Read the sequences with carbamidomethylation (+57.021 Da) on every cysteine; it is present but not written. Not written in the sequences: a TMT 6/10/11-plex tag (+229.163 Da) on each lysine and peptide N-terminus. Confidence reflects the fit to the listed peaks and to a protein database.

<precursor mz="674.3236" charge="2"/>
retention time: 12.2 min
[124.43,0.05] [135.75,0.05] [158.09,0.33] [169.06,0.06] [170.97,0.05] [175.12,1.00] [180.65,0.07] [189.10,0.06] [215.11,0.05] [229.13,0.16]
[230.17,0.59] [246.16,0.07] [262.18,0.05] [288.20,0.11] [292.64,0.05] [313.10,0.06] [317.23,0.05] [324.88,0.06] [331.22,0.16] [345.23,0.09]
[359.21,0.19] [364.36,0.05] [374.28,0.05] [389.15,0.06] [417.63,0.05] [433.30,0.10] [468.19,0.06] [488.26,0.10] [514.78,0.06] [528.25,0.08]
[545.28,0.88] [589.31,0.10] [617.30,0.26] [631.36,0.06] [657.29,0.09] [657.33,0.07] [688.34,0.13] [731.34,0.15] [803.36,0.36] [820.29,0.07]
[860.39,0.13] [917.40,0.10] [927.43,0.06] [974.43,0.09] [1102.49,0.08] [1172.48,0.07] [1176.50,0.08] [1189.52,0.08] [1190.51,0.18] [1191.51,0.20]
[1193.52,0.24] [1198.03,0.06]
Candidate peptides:
1) EEEADGGGQAR: 99%
Precursor error: +4.5 ppm
Matched intensity: 66%
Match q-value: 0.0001
Protein match: Myotubularin-related protein 5 (Sbf1, Q6ZPE2)
Species: Mus musculus
Observed mass: 1346.633 Da
Order not fixed by the main ion series: none
What each peak is: y1 175.12, y2 246.16, y6 545.28, y8 731.34, b1 359.21, b2 488.26, b3 617.30, b4 688.34, b5 803.36, b6 860.39, b7 917.40, b8 974.43, b9 1102.49, y1-NH3 158.09, y2-NH3 229.13, y6-NH3 528.25, a1 331.22, a3 589.31, tag ion 230.17

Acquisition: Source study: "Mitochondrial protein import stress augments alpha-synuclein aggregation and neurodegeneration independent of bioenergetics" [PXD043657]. Taxon: Mus musculus. Sample conditions: material: spinal cord, Triton X-100 insoluble fraction; extract: 0.5% Triton X-100 insoluble fraction. Proteins were proteolysed with trypsin. Mass spectrometer used: Orbitrap Fusion Lumos.